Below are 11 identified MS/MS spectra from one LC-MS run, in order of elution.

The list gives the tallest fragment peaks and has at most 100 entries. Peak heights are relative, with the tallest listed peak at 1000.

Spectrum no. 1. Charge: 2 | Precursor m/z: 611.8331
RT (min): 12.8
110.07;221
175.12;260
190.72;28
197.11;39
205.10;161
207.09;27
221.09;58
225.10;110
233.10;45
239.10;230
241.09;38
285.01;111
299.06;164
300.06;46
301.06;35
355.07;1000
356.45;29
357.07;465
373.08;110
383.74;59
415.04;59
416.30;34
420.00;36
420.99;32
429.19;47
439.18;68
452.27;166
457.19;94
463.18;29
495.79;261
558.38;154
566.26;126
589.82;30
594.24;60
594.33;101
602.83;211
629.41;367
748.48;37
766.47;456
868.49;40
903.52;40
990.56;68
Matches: {"TMSHHAAALKR": 0.99}
Error: +9.5 ppm
Explained intensity: 53%
Protein: Dual E2 ubiquitin-conjugating enzyme/E3 ubiquitin-protein ligase BIRC6 (BIRC6, Q9NR09)
Location: 4789-4799
Measured neutral mass: 1221.652 Da
Annotation: y(1) (175.12) | y(3) (416.30) | y(5) (558.38) | y(6) (629.41) | y(7) (766.47) | y(7)²⁺ (383.74) | y(8)²⁺ (452.27) | y(9) (990.56) | y(9)²⁺ (495.79) | b(2) (233.10) | b(4) (457.19) | b(5) (594.24) | b(4)-H2O (439.18) | a(2) (205.10) | a(4) (429.19) | a(5) (566.26) | parent-H2O²⁺ (602.83) | int. SH-CO (197.11) | int. SH-H2O (207.09) | int. SH (225.10) | immonium H (110.07)

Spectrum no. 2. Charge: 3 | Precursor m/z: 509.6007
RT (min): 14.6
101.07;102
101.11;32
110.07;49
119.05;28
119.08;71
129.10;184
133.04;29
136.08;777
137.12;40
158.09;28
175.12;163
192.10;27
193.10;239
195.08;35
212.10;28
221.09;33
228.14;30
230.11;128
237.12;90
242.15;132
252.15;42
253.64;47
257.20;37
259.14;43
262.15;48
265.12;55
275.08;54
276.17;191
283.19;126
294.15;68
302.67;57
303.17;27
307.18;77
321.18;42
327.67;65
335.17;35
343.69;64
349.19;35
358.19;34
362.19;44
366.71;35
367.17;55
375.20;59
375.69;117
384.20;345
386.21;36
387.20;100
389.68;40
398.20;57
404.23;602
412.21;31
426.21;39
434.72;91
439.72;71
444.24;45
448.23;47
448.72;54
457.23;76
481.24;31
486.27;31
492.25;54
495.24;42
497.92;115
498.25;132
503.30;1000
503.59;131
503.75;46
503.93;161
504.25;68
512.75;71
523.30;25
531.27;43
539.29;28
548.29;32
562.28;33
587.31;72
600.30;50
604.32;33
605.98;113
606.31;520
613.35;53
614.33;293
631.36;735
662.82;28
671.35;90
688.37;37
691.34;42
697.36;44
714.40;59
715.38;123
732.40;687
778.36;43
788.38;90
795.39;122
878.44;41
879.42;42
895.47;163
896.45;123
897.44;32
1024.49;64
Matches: {"KKNC(+57.02)TYTQVQTR": 0.99}
Error: +8.6 ppm
Explained intensity: 64%
Measured neutral mass: 1525.780 Da
Annotation: y(1) (175.12) | y(2) (276.17) | y(3) (404.23) | y(4) (503.30) | y(4)²⁺ (252.15) | y(5) (631.36) | y(6) (732.40) | y(6)²⁺ (366.71) | y(7) (895.47) | b(2) (257.20) | b(2)²⁺ (129.10) | b(4) (531.27) | b(6) (795.39) | b(6)²⁺ (398.20) | b(7)²⁺ (448.72) | b(8) (1024.49) | b(8)²⁺ (512.75) | b(9)²⁺ (562.28) | y(1)-NH3 (158.09) | y(2)-NH3 (259.14) | y(3)-H2O (386.21) | y(3)-NH3 (387.20) | y(4)-NH3 (486.27) | y(5)-H2O (613.35) | y(5)-NH3 (614.33) | y(5)-H2O²⁺ (307.18) | y(6)-H2O (714.40) | y(6)-NH3 (715.38) | y(6)-NH3²⁺ (358.19) | y(11)-NH3²⁺ (691.34) | b(6)-NH3 (778.36) | b(6)-NH3²⁺ (389.68) | b(7)-H2O²⁺ (439.72) | b(8)-H2O²⁺ (503.75) | a(1) (101.11) | parent-H2O³⁺ (503.59) | parent-NH3³⁺ (503.93) | int. TQ-H2O (212.10) | int. QV (228.14) | int. TQ (230.11) | int. TY-CO (237.12) | int. TY (265.12) | int. NC(+57.02) (275.08) | int. YTQV (492.25) | immonium Q (101.07) | immonium C(cam) (133.04) | immonium Y (136.08)

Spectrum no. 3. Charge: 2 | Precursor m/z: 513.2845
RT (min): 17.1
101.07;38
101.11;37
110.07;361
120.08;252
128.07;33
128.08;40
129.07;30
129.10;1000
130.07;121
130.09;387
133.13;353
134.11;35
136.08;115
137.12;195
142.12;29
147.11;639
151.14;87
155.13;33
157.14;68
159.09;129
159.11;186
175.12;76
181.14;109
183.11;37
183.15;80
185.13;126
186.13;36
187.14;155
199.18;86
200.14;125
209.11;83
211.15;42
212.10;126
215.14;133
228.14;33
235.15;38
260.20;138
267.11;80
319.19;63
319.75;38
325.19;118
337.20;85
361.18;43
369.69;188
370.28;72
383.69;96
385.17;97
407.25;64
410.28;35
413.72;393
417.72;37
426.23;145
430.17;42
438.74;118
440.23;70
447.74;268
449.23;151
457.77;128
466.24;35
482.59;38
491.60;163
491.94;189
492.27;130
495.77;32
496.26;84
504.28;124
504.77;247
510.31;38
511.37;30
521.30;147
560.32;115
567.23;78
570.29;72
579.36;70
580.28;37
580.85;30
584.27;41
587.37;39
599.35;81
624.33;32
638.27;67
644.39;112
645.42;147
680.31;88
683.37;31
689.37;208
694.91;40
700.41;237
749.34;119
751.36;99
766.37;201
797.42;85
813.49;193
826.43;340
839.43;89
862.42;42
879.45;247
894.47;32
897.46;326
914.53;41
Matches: {"KAHENWLK": 0.99}
Error: +8.8 ppm
Explained intensity: 47%
Protein: Transport and Golgi organization protein 1 homolog (MIA3, Q5JRA6)
Location: 1597-1604
Measured neutral mass: 1024.554 Da
Annotation: y(1) (147.11) | y(2) (260.20) | y(4) (560.32) | y(5) (689.37) | y(6) (826.43) | y(6)²⁺ (413.72) | y(7) (897.46) | y(7)²⁺ (449.23) | b(2) (200.14) | b(3) (337.20) | b(4) (466.24) | b(5) (580.28) | b(6) (766.37) | b(6)²⁺ (383.69) | b(7) (879.45) | b(7)²⁺ (440.23) | y(1)-H2O (129.10) | y(1)-NH3 (130.09) | b(2)-NH3 (183.11) | b(3)-H2O (319.19) | b(6)-NH3 (749.34) | b(7)-NH3 (862.42) | a(1) (101.11) | parent-H2O²⁺ (504.28) | parent-NH3²⁺ (504.77) | int. ENW (430.17) | int. HENW (567.23) | immonium H (110.07) | immonium W (159.09)

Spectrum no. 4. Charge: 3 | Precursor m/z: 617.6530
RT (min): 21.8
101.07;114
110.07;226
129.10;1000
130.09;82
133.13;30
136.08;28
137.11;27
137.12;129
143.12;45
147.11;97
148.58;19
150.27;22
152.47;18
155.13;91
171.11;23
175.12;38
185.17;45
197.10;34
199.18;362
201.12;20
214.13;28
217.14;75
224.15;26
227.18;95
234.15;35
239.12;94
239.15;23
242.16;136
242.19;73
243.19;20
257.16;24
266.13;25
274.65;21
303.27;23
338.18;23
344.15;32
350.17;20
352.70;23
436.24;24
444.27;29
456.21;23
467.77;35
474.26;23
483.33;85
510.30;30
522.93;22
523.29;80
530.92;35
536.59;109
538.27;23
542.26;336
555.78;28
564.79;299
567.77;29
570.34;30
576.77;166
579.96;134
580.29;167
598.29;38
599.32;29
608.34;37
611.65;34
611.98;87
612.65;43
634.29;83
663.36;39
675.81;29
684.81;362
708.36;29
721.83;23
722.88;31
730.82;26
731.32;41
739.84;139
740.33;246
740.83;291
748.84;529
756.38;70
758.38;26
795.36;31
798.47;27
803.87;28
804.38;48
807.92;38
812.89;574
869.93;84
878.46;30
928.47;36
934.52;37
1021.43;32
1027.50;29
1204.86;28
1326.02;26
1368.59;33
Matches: {"LLKQTDEC(+57.02)IRGESSSK": 0.90}
Error: +9.1 ppm
Explained intensity: 62%
Protein: Rho guanine nucleotide exchange factor 6 (ARHGEF6, Q15052)
Location: 756-771
Measured neutral mass: 1849.937 Da
Annotation: y(1) (147.11) | y(2) (234.15) | y(10)²⁺ (576.77) | y(11)²⁺ (634.29) | y(12)²⁺ (684.81) | y(13)²⁺ (748.84) | y(14)²⁺ (812.89) | y(14)³⁺ (542.26) | y(15)³⁺ (579.96) | b(2) (227.18) | b(4) (483.33) | y(1)-H2O (129.10) | y(1)-NH3 (130.09) | y(10)-H2O²⁺ (567.77) | y(12)-H2O²⁺ (675.81) | y(13)-H2O²⁺ (739.84) | y(13)-NH3²⁺ (740.33) | y(14)-NH3²⁺ (804.38) | a(2) (199.18) | parent-H2O³⁺ (611.65) | parent-NH3³⁺ (611.98) | immonium Q (101.07) | y(15)³⁺ iso1 (580.29) | y(13)-NH3²⁺ iso1 (740.83)

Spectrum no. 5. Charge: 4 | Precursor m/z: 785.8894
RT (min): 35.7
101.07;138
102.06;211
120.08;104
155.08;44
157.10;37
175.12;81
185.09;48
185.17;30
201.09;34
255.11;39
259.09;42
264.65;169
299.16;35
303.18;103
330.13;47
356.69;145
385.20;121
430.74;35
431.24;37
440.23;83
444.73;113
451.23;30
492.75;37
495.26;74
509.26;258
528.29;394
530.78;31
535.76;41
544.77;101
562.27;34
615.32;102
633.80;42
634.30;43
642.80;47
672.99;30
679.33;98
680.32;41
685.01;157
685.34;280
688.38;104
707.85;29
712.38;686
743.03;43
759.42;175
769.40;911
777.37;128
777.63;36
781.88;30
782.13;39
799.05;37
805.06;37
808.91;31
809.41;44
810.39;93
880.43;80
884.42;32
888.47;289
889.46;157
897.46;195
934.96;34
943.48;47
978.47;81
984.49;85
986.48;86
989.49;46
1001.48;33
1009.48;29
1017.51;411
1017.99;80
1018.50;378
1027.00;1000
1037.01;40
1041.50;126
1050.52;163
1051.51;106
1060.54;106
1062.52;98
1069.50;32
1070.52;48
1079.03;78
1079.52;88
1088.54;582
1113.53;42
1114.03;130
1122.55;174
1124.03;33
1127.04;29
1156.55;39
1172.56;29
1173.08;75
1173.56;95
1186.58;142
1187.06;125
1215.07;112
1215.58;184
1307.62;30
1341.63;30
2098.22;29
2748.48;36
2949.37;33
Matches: {"VLRDGFAEEAPSTSRGPGGSQGSQGPSPQGAR": 0.99}
Error: +8.1 ppm
Explained intensity: 83%
Protein: Non-structural maintenance of chromosomes element 3 homolog (NSMCE3, Q96MG7)
Location: 38-69
Measured neutral mass: 3139.528 Da
Annotation: y(1) (175.12) | y(3) (303.18) | y(4) (431.24) | y(5) (528.29) | y(5)²⁺ (264.65) | y(6) (615.32) | y(7) (712.38) | y(7)²⁺ (356.69) | y(8) (769.40) | y(8)²⁺ (385.20) | y(9) (897.46) | y(10) (984.49) | y(10)²⁺ (492.75) | y(11) (1041.50) | y(19)²⁺ (884.42) | y(20)²⁺ (934.96) | y(21)²⁺ (978.47) | y(22)²⁺ (1027.00) | y(22)³⁺ (685.01) | y(23)²⁺ (1062.52) | y(24)²⁺ (1127.04) | b(6) (688.38) | b(7) (759.42) | b(8) (888.47) | b(8)²⁺ (444.73) | b(9) (1017.51) | b(9)²⁺ (509.26) | b(10) (1088.54) | b(10)²⁺ (544.77) | b(15)²⁺ (808.91) | b(20)²⁺ (986.48) | b(21)²⁺ (1050.52) | b(22)²⁺ (1079.03) | b(23)²⁺ (1122.55) | b(24)²⁺ (1186.58) | b(25)²⁺ (1215.07) | b(25)³⁺ (810.39) | b(31)³⁺ (989.49) | y(6)-H2O²⁺ (299.16) | y(9)-NH3 (880.43) | y(9)-H2O²⁺ (440.23) | y(22)-H2O²⁺ (1017.99) | y(22)-NH3²⁺ (1018.50) | b(10)-H2O (1070.52) | b(10)-H2O²⁺ (535.76) | b(23)-H2O²⁺ (1113.53) | b(23)-NH3²⁺ (1114.03) | b(31)-NH3 (2949.37) | a(2) (185.17) | a(10) (1060.54) | int. GP (155.08) | int. PS-CO (157.10) | int. PS (185.09) | int. AE (201.09) | int. EE (259.09) | int. AEE (330.13) | immonium Q (101.07) | immonium E (102.06) | immonium F (120.08) | y(22)³⁺ iso1 (685.34) | b(15)²⁺ iso1 (809.41) | b(25)²⁺ iso1 (1215.58)

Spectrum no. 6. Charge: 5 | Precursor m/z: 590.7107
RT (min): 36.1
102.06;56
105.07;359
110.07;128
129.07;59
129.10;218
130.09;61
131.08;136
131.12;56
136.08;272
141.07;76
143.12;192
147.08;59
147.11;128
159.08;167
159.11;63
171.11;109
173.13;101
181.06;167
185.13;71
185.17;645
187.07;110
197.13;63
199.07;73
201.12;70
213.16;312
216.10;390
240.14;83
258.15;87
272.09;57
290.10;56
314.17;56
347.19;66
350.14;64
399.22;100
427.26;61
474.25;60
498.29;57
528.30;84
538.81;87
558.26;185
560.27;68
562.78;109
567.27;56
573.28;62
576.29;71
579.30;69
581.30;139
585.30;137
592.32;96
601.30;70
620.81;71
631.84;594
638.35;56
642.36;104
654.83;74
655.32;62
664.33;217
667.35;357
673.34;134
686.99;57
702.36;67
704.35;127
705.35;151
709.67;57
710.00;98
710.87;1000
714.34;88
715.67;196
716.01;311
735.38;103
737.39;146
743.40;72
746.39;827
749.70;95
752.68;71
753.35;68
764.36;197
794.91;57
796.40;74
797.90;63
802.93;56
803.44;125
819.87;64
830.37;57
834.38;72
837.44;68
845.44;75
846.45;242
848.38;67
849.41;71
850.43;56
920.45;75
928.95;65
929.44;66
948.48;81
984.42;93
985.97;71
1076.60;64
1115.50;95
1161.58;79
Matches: {"VLGEVGKQDSSSASLASAGESTGKKEVAEK": 0.90}
Error: +7.9 ppm
Explained intensity: 56%
Protein: NK-tumor recognition protein (NKTR, P30414)
Location: 1187-1216
Measured neutral mass: 2948.517 Da
Annotation: y(1) (147.11) | y(3) (347.19) | y(10) (1076.60) | y(10)²⁺ (538.81) | y(12)²⁺ (631.84) | y(13)²⁺ (667.35) | y(14)²⁺ (710.87) | y(14)³⁺ (474.25) | y(15)²⁺ (746.39) | y(16)²⁺ (802.93) | y(17)²⁺ (846.45) | b(2) (213.16) | b(4) (399.22) | b(14)²⁺ (673.34) | y(1)-H2O (129.10) | y(1)-NH3 (130.09) | y(2)-H2O (258.15) | y(14)-NH3²⁺ (702.36) | y(15)-H2O²⁺ (737.39) | y(17)-H2O²⁺ (837.44) | b(12)-H2O²⁺ (585.30) | b(13)-H2O²⁺ (620.81) | b(14)-H2O²⁺ (664.33) | b(20)-NH3²⁺ (928.95) | a(2) (185.17) | int. AG (129.07) | int. SA-CO (131.08) | int. SA-H2O (141.07) | int. LG-CO (143.12) | int. SA (159.08) | int. LG (171.11) | int. SL-CO (173.13) | int. LA (185.13) | int. GE (187.07) | int. SL (201.12) | int. SAG (216.10) | int. DSS-H2O (272.09) | int. DSS (290.10) | immonium E (102.06)

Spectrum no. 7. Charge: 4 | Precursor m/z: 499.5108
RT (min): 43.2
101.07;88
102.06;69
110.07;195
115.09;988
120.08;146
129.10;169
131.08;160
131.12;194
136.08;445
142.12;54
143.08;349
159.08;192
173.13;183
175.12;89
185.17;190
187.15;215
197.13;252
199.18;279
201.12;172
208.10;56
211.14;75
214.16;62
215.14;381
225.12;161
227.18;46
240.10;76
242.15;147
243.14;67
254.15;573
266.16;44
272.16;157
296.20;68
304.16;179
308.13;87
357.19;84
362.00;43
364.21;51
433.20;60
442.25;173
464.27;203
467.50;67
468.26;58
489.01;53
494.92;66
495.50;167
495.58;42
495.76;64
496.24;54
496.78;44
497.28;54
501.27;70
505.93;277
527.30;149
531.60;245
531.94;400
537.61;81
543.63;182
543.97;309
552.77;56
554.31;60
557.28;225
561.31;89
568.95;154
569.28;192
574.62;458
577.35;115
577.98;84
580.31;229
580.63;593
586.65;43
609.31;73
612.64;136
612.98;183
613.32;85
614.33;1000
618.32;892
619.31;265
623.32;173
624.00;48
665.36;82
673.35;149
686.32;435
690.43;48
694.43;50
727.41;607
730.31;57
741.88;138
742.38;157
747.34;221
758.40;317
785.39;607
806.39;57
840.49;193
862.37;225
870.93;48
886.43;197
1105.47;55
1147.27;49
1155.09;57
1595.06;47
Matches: {"(+43.01)-VLEQHKLNKDQWEER": 0.99}
Error: +8.6 ppm
Explained intensity: 22%
Protein: Moesin (MSN, P26038)
Location: 157-171
Measured neutral mass: 1994.014 Da
Annotation: y(1) (175.12) | y(2) (304.16) | y(3) (433.20) | y(5) (747.34) | y(6) (862.37) | y(9)²⁺ (609.31) | y(10)²⁺ (673.35) | y(11)²⁺ (741.88) | y(11)³⁺ (494.92) | y(12)³⁺ (537.61) | y(14)³⁺ (618.32) | b(1) (143.08) | y(5)-NH3 (730.31) | b(4)-NH3 (496.24) | a(1) (115.09) | immonium Q (101.07) | immonium E (102.06) | immonium H (110.07) | y(11)²⁺ iso1 (742.38)

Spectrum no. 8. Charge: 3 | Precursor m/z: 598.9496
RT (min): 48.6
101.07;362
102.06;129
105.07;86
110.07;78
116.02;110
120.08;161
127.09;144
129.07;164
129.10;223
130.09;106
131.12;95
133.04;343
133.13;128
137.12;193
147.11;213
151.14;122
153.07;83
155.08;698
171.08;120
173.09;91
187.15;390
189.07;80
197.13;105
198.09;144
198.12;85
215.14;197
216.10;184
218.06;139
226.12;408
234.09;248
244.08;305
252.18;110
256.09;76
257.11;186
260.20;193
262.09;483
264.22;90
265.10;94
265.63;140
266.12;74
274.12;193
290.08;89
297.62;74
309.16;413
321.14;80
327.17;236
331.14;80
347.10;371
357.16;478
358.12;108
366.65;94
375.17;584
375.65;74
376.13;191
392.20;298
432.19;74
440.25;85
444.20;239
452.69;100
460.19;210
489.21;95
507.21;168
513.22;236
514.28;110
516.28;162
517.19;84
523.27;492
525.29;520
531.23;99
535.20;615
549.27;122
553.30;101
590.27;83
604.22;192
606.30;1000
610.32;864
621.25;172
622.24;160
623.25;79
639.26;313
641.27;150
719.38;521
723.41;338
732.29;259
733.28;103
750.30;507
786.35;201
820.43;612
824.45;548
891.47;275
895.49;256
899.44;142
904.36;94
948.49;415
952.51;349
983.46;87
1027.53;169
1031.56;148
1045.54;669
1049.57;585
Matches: {"C(+57.02)TLC(+57.02)SQPGATIGC(+57.02)EIK": 0.99}
Error: +8.9 ppm
Explained intensity: 50%
Protein: PHD finger protein 6 (PHF6, Q8IWS0)
Location: 280-295
Measured neutral mass: 1793.827 Da
Annotation: y(1) (147.11) | y(2) (260.20) | y(4) (549.27) | y(5) (606.30) | y(6) (719.38) | y(7) (820.43) | y(8) (891.47) | y(9) (948.49) | y(10) (1045.54) | y(10)²⁺ (523.27) | b(2) (262.09) | b(3) (375.17) | b(4) (535.20) | b(5) (622.24) | b(6) (750.30) | b(8) (904.36) | y(1)-H2O (129.10) | y(1)-NH3 (130.09) | y(10)-H2O (1027.53) | b(2)-H2O (244.08) | b(3)-H2O (357.16) | b(4)-H2O (517.19) | b(5)-H2O (604.22) | b(6)-H2O (732.29) | a(1) (133.04) | a(2) (234.09) | a(4) (507.21) | int. PGA (226.12) | int. PGAT (327.17) | int. IGC(+57.02) (331.14) | int. GC(+57.02)E (347.10) | int. C(+57.02)SQ-H2O (358.12) | int. C(+57.02)SQ (376.13) | int. TIGC(+57.02) (432.19) | int. PGATI (440.25) | int. IGC(+57.02)E (460.19) | int. LC(+57.02)SQ (489.21) | immonium Q (101.07) | immonium E (102.06)

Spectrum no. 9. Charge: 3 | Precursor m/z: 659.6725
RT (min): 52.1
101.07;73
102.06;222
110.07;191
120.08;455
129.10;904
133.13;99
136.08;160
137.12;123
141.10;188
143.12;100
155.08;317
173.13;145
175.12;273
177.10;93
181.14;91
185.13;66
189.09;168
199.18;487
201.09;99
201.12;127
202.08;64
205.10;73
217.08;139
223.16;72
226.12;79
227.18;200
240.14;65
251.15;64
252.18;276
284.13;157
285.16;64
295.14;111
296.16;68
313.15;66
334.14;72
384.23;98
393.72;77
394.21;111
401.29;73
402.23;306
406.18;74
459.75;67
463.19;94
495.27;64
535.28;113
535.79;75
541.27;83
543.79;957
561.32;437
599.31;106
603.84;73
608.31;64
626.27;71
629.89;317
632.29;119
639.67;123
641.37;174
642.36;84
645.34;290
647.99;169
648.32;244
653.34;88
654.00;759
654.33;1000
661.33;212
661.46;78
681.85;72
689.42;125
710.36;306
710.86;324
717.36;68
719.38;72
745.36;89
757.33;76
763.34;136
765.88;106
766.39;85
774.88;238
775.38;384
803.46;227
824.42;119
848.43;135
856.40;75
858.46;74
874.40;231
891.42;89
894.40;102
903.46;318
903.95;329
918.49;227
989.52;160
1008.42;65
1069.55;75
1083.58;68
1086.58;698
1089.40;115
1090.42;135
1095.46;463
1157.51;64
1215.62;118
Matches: {"(+43.01)-KGTVEGFEPADNKC(+57.02)LLR": 0.99}
Error: +8.6 ppm
Explained intensity: 51%
Protein: Signal recognition particle 14 kDa protein (SRP14, P37108)
Location: 43-59
Measured neutral mass: 1975.996 Da
Annotation: y(1) (175.12) | y(3) (401.29) | y(4) (561.32) | y(5) (689.42) | y(6) (803.46) | y(6)²⁺ (402.23) | y(7) (918.49) | y(7)²⁺ (459.75) | y(8) (989.52) | y(8)²⁺ (495.27) | y(9) (1086.58) | y(9)²⁺ (543.79) | y(10) (1215.62) | y(10)²⁺ (608.31) | y(11)²⁺ (681.85) | y(12)²⁺ (710.36) | y(13)²⁺ (774.88) | y(14)²⁺ (824.42) | y(16)²⁺ (903.46) | b(8) (891.42) | y(6)-NH3²⁺ (393.72) | y(9)-NH3 (1069.55) | y(9)-NH3²⁺ (535.28) | y(10)-H2O²⁺ (599.31) | y(13)-H2O²⁺ (765.88) | b(3)-NH3 (313.15) | b(5)-NH3 (541.27) | b(7)-NH3 (745.36) | b(8)-NH3 (874.40) | b(11)-NH3 (1157.51) | parent-NH3³⁺ (654.00) | int. PAD (284.13) | int. EGF (334.14) | int. EGFE (463.19) | immonium E (102.06) | immonium F (120.08) | parent-NH3³⁺ iso1 (654.33) | y(12)²⁺ iso1 (710.86) | y(13)²⁺ iso1 (775.38)

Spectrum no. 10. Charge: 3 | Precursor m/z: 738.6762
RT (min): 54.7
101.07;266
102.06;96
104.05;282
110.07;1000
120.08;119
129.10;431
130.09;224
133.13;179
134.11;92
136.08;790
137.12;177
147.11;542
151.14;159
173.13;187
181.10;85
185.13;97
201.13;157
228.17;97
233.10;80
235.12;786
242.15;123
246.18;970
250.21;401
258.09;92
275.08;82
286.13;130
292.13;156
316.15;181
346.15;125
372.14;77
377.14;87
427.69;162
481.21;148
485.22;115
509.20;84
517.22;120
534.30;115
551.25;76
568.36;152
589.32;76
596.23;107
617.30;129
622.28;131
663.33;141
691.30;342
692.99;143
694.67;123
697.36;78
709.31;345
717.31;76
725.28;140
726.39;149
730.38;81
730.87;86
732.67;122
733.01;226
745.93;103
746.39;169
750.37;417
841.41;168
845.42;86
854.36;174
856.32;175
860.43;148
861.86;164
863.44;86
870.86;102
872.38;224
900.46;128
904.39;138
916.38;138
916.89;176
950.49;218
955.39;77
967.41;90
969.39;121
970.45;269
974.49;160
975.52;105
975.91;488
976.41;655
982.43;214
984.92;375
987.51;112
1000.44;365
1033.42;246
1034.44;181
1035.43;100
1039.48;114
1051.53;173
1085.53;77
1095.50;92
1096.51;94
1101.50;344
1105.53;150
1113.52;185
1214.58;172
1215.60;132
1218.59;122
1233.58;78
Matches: {"HPC(+57.02)NLSYQLMEDHDIDVK": 0.99}
Error: +8.4 ppm
Explained intensity: 64%
Protein: Pseudouridylate synthase PUS7L (PUS7L, Q9H0K6)
Location: 647-664
Measured neutral mass: 2213.007 Da
Annotation: y(1) (147.11) | y(2) (246.18) | y(5) (589.32) | y(6) (726.39) | y(7) (841.41) | y(8) (970.45) | y(9) (1101.50) | y(9)²⁺ (551.25) | y(10) (1214.58) | y(17)³⁺ (692.99) | b(2) (235.12) | b(4) (509.20) | b(5) (622.28) | b(6) (709.31) | b(7) (872.38) | b(8) (1000.44) | b(9) (1113.52) | b(14)²⁺ (870.86) | b(16)²⁺ (984.92) | y(1)-H2O (129.10) | y(1)-NH3 (130.09) | y(2)-H2O (228.17) | b(3)-H2O (377.14) | b(6)-H2O (691.30) | b(6)-H2O²⁺ (346.15) | b(7)-H2O (854.36) | b(7)-H2O²⁺ (427.69) | b(8)-H2O (982.43) | b(9)-H2O (1095.50) | b(14)-H2O²⁺ (861.86) | b(16)-H2O²⁺ (975.91) | b(16)-NH3²⁺ (976.41) | parent-H2O³⁺ (732.67) | parent-NH3³⁺ (733.01) | int. LS-CO (173.13) | int. LS (201.13) | int. QL (242.15) | int. PC(+57.02) (258.09) | int. C(+57.02)N (275.08) | int. YQ (292.13) | int. PC(+57.02)N (372.14) | int. DHDI (481.21) | int. PC(+57.02)NL (485.22) | immonium Q (101.07) | immonium E (102.06) | immonium M (104.05) | immonium H (110.07) | immonium Y (136.08) | b(9)-H2O iso1 (1096.51)

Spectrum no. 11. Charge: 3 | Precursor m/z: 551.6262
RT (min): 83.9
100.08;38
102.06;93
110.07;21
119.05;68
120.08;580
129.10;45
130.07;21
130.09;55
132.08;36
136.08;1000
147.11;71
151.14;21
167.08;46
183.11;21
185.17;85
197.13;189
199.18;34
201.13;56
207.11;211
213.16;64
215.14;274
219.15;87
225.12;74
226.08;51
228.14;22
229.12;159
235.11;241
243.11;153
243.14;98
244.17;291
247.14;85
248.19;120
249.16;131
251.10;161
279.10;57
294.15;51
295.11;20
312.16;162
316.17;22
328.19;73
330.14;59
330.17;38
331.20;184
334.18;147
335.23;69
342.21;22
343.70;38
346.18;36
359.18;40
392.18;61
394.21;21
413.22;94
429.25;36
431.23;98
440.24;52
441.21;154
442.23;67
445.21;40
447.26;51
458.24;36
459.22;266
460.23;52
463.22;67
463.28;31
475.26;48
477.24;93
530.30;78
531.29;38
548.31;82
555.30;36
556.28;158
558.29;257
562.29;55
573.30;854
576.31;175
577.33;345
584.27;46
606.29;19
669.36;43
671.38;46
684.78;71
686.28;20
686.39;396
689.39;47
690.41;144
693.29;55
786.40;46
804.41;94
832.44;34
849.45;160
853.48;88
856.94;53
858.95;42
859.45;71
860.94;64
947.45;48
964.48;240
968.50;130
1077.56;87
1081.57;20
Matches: {"ELSFVLDYINQSPK": 0.99}
Error: +6.7 ppm
Explained intensity: 69%
Protein: WD repeat-containing protein 75 (WDR75, Q8IWA0)
Location: 146-159
Measured neutral mass: 1651.857 Da
Annotation: y(1) (147.11) | y(2) (244.17) | y(3) (331.20) | y(5) (573.30) | y(6) (686.39) | y(6)²⁺ (343.70) | y(7) (849.45) | y(8) (964.48) | y(9) (1077.56) | b(2) (243.14) | b(4) (477.24) | b(5) (576.31) | b(6) (689.39) | b(7) (804.41) | y(1)-H2O (129.10) | y(1)-NH3 (130.09) | y(5)-NH3 (556.28) | y(6)-NH3 (669.36) | y(8)-NH3 (947.45) | b(2)-H2O (225.12) | b(3)-H2O (312.16) | b(5)-H2O (558.29) | b(6)-H2O (671.38) | b(7)-H2O (786.40) | a(1) (102.06) | a(2) (215.14) | a(5) (548.31) | int. LS-H2O (183.11) | int. VL-CO (185.17) | int. LS (201.13) | int. SF-CO (207.11) | int. VL (213.16) | int. FV-CO (219.15) | int. IN (228.14) | int. LD (229.12) | int. SF (235.11) | int. NQ (243.11) | int. FV (247.14) | int. DY-CO (251.10) | int. DY (279.10) | int. SFV-H2O (316.17) | int. VLD (328.19) | int. NQS (330.14) | int. SFV (334.18) | int. LDY (392.18) | int. LSFV (447.26) | int. FVLD (475.26) | immonium F (120.08) | immonium Y (136.08)

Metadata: Species: Homo sapiens. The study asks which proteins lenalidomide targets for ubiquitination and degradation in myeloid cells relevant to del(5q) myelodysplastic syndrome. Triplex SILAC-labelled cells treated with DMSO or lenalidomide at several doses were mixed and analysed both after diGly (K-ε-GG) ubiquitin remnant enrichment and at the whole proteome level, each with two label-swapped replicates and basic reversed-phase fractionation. Sample conditions: extract: whole proteome; method: triplex SILAC (light/medium/heavy), basic reversed-phase fractionation, Q Exactive; silac mix: light DMSO, medium lenalidomide 1 uM, heavy lenalidomide 10 uM; fraction: 22. Protease used: trypsin. Fragmentation = HCD.